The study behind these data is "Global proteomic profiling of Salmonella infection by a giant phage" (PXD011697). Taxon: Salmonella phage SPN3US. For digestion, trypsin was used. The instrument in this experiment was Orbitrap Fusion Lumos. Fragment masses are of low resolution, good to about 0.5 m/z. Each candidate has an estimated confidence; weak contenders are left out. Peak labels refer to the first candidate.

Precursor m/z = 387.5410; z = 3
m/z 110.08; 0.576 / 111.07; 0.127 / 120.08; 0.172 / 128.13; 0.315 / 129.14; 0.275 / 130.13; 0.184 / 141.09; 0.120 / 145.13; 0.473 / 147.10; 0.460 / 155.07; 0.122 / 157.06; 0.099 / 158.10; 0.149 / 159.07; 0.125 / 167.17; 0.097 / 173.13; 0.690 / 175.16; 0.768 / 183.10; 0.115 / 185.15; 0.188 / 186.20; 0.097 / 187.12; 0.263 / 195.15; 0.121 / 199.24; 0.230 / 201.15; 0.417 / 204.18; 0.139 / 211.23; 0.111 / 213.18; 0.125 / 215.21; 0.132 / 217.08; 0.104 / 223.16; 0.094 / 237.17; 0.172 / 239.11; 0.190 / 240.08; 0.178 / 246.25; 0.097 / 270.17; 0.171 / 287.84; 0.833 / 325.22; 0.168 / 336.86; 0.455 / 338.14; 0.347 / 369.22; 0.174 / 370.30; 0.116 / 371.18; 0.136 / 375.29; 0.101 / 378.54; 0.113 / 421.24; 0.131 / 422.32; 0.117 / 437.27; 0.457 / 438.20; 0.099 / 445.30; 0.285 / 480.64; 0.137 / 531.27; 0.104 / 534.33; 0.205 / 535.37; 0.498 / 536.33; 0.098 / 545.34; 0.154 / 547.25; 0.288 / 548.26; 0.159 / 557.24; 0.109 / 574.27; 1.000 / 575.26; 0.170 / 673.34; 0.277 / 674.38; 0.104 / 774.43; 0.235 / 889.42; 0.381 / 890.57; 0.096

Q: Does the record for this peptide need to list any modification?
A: No modifications to list.

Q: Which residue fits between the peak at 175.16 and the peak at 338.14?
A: The spacing of 162.98 matches tyrosine (Y), whose residue mass is 163.06.

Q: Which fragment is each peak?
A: [(175.16, "y1 +R"), (338.14, "y2 +Y"), (437.27, "y3 +V"), (574.27, "y4 +H"), (287.84, "y4++"), (673.34, "y5 +V"), (774.43, "y6 +T"), (889.42, "y7 +D"), (445.30, "y7++"), (480.64, "y8++ +A"), (531.27, "y9++ +T"), (201.15, "b2 +VT"), (157.06, "y1-H2O"), (158.10, "y1-NH3"), (557.24, "y4-NH3"), (183.10, "b2-H2O"), (173.13, "a2"), (110.08, "immonium H"), (438.20, "y3 iso1"), (575.26, "y4 iso1"), (674.38, "y5 iso1"), (890.57, "y7 iso1")]

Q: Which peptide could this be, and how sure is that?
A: VTADTVHVYR
Estimated confidence: very strong, 99%

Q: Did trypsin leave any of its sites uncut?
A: The peptide contains none.

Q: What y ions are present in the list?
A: y1, y2, y3, y4, y5, y6, y7, y8 and y9.

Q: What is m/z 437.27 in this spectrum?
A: The peak at m/z 437.27 is assigned to y3, which represents the last 3 residues (VYR), charge 1+.